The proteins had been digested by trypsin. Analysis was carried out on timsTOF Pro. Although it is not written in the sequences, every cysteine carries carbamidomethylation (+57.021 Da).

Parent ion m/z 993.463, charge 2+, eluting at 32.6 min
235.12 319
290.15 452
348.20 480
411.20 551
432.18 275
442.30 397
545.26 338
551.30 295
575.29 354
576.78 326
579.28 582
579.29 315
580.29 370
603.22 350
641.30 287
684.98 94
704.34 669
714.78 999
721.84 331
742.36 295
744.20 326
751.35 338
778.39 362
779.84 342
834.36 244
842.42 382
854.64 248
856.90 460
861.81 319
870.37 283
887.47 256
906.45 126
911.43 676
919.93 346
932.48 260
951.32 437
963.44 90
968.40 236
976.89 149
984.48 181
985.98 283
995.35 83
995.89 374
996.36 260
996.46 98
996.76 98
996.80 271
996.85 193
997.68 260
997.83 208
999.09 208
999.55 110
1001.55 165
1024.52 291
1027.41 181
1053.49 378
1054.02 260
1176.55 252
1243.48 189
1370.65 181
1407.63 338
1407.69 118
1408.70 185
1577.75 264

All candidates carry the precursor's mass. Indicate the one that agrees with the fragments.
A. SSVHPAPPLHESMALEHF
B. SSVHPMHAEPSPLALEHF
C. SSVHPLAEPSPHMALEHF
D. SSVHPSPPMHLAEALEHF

Pick A, SSVHPAPPLHESMALEHF. Matches among the b and y ions: 12 for A, 7 for B, 7 for C and 7 for D.

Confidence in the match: 98%
Labelled peaks: 432.18 [y3], 545.26 [y4], 963.44 [y8], 1407.69 [y12], 704.34 [y12 2+], 856.90 [y15 2+], 906.45 [y16 2+], 411.20 [b4], 579.29 [b6], 576.78 [b11 2+], 1370.65 [b13], 842.42 [b16 2+], 551.30 [a6], 984.48 [p-H2O 2+], 348.20 [PLH internal], 1408.70 [y12 iso1]